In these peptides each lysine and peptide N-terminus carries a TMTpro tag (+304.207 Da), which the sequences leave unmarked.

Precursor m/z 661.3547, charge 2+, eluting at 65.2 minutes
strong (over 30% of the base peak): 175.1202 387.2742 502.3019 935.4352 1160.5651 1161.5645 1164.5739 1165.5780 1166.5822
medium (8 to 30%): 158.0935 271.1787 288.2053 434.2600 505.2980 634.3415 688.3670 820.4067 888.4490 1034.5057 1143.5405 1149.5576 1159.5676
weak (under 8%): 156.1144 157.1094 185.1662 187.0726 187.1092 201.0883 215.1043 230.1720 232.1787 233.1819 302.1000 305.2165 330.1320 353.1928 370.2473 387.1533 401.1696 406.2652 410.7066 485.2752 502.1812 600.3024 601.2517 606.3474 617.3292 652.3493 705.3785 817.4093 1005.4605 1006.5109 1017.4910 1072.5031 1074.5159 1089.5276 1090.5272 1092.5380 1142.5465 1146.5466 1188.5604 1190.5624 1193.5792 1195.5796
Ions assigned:
  175.1202 y1
  288.2053 y2
  387.2742 y3
  502.3019 y4
  617.3292 y5
  688.3670 y6
  817.4093 y7
  888.4490 y8
  434.2600 b1
  505.2980 b2
  634.3415 b3
  705.3785 b4
  820.4067 b5
  935.4352 b6
  1034.5057 b7
  157.1094 y1-H2O
  158.0935 y1-NH3
  271.1787 y2-NH3
  370.2473 y3-NH3
  485.2752 y4-NH3
  600.3024 y5-NH3
  406.2652 a1
  606.3474 a3
  1006.5109 a7
  652.3493 prec-H2O++
  187.0726 int. AD
  187.1092 int. DV-CO
  201.0883 int. AE
  215.1043 int. DV
  302.1000 int. ADD
  330.1320 int. DDV
  387.1533 int. AEAD
  401.1696 int. ADDV
  305.2165 cleaved tag
Likeliest peptide: EAEADDVLR (99%)
Modifications: only the fixed ones | Calculated monoisotopic mass: 1320.6846 Da | Error: +7.7 ppm | Bond coverage: 8 of 8 | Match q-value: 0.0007 | Species: Mus musculus

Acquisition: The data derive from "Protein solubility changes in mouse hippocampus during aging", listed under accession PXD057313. The sample is from Mus musculus. Sample details: run type: fraction series; material: hippocampus; fraction: 8. Peptides were produced with trypsin as the protease. MS/MS on Orbitrap Exploris 480, fragmentation by HCD.